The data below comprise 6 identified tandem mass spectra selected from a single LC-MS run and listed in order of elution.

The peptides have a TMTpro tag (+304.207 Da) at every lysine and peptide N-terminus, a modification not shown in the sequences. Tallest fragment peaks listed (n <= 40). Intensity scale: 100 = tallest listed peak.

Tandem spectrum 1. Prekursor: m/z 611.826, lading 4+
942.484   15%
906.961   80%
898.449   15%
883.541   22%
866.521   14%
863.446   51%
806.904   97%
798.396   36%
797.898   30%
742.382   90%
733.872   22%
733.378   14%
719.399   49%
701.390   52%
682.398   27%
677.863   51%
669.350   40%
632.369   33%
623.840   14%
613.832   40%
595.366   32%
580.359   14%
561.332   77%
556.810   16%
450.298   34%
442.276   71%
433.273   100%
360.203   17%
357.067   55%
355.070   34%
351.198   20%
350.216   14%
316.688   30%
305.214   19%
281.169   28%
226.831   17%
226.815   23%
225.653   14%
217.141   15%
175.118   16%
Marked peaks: y1 175.118, intact tag 305.214, y6(2+) 350.216, b1 433.273, y8(2+) 442.276, y10(2+) 556.810, b2 561.332, y5-NH3 595.366, y11(2+) 613.832, b3 632.369, y12-NH3(2+) 669.350, y12(2+) 677.863, y6-NH3 682.398, b4-H2O 701.390, b4 719.399, y13-H2O(2+) 733.378, y13-NH3(2+) 733.872, y13(2+) 742.382, y14-H2O(2+) 797.898, y14-NH3(2+) 798.396, y14(2+) 806.904, y15(2+) 863.446, y8-NH3 866.521, y8 883.541, y16-NH3(2+) 898.449, y16(2+) 906.961, y17(2+) 942.484
Rank 1: QQASLEEQNNDALSPAIRR (confidence 0.99)
Modifications: only the fixed ones | Molecular formula: C95[13C]7H171N31[15N]2O36 | Calculated mass: 2443.2740 Da | Intensity explained: 78%

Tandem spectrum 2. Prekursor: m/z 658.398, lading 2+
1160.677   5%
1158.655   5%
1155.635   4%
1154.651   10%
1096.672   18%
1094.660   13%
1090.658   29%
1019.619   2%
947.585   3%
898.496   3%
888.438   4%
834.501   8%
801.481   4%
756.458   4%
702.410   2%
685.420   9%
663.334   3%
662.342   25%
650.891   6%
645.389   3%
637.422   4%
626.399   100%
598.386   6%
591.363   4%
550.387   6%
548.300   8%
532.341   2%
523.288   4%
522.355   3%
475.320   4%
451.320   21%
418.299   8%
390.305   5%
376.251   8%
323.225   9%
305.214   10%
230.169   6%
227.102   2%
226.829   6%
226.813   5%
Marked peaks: intact tag 305.214, a1 390.305, b1 418.299, y1 451.320, b2 475.320, b3 532.341, y2 550.387, prec-CH4SO(2+) 626.399, y3 637.422, b5-CH4SO 702.410, b6-CH4SO 801.481, y6-CH4SO 834.501, y6 898.496
Rank 1: LGGM(ox)SVK (confidence 0.90)
Modifications: oxidation on M4 | Molecular formula: C45[13C]14H104N10[15N]4O16S | Calculated mass: 1314.7827 Da | Intensity explained: 46%

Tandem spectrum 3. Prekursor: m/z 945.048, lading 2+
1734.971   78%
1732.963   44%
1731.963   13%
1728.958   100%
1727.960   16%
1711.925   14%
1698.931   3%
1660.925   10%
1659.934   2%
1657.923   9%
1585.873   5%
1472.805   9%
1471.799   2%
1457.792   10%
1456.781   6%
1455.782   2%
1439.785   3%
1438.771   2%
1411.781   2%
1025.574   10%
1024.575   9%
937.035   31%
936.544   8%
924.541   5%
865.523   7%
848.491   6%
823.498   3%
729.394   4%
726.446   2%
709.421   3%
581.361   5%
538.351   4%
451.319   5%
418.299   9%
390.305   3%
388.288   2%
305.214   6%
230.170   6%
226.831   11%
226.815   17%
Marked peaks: intact tag 305.214, a1 390.305, b1 418.299, y1 451.319, y2 538.351, b2 581.361, b3 709.421, b4-NH3 848.491, b4 865.523, y7 1024.575, y7 M+1 1025.574, b10 1438.771, b10 M+1 1439.785, y10 1471.799
Rank 1: IYQRPFGGQSK (confidence 0.90)
Modifications: only the fixed ones | Molecular formula: C74[13C]14H139N19[15N]4O22 | Calculated mass: 1888.0816 Da | Intensity explained: 16%

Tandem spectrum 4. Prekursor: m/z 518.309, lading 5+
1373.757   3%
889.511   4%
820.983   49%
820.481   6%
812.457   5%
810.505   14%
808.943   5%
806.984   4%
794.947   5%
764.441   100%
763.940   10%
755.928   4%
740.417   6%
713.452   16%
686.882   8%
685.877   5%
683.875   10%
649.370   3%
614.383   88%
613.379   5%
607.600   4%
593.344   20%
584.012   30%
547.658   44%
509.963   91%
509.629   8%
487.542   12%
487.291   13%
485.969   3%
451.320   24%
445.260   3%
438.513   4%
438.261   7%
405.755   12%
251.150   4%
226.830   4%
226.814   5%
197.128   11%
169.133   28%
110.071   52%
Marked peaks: Imm-H 110.071, internal PV-CO 169.133, internal PV 197.128, internal LH 251.150, y4(2+) 405.755, y1 451.320, b7(3+) 509.963, b8(3+) 547.658, b9(3+) 593.344, y2 614.383, y3 713.452, b7-NH3(2+) 755.928, b7(2+) 764.441, y4 810.505, b8(2+) 820.983, b9(2+) 889.511
Rank 1: KLRDQYDLHPVYK (confidence 0.99)
Modifications: only the fixed ones | Molecular formula: C101[13C]21H194N24[15N]6O30 | Calculated mass: 2586.5104 Da | Intensity explained: 77%

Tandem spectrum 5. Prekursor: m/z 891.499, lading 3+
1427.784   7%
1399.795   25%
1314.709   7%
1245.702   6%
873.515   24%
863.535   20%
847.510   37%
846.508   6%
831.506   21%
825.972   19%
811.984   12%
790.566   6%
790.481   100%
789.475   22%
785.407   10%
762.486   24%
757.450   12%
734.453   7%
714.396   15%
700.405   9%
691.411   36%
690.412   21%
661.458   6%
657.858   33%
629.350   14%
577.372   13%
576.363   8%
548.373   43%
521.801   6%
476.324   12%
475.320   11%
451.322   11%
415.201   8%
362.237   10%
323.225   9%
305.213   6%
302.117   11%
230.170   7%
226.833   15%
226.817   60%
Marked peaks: internal PGM(ox) 302.117, intact tag 305.213, internal IPGM(ox) 415.201, y1 451.322, b8(2+) 521.801, y2 548.373, b11(2+) 629.350, b12(2+) 657.858, b13(2+) 714.396, y3 734.453, y4 831.506, y8 1245.702, b12 1314.709, a13 1399.795, b13 1427.784
Rank 1: RAEAAPAATGGGIPGM(ox)LPWPK (confidence 0.90)
Modifications: oxidation on M16 | Molecular formula: C108[13C]14H196N28[15N]4O32S | Calculated mass: 2671.4765 Da | Intensity explained: 30%

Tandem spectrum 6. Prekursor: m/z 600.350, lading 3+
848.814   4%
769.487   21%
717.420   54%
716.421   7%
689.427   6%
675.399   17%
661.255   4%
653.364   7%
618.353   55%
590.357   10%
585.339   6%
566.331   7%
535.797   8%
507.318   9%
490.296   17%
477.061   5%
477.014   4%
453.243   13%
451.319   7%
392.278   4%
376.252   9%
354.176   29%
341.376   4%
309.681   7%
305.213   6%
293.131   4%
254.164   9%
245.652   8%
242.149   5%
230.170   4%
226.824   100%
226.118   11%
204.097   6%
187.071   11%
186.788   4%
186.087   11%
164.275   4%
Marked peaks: y2-H2O 186.087, y2-NH3 187.071, y2 204.097, intact tag 305.213, internal PQQ 354.176, b1 376.252, internal QVPQ 453.243, b2 490.296, internal PQQVL 566.331, a3 590.357, b3 618.353, internal PQQVLS 653.364, a4 689.427, b4 717.420
Rank 1: ANQVPQQVLSLLQG (confidence 0.90)
Modifications: only the fixed ones | Molecular formula: C73[13C]7H136N20[15N]2O24 | Calculated mass: 1798.0273 Da | Intensity explained: 49%

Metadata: Proteins were proteolysed with trypsin. Mass spectrometer used: Orbitrap Fusion Lumos.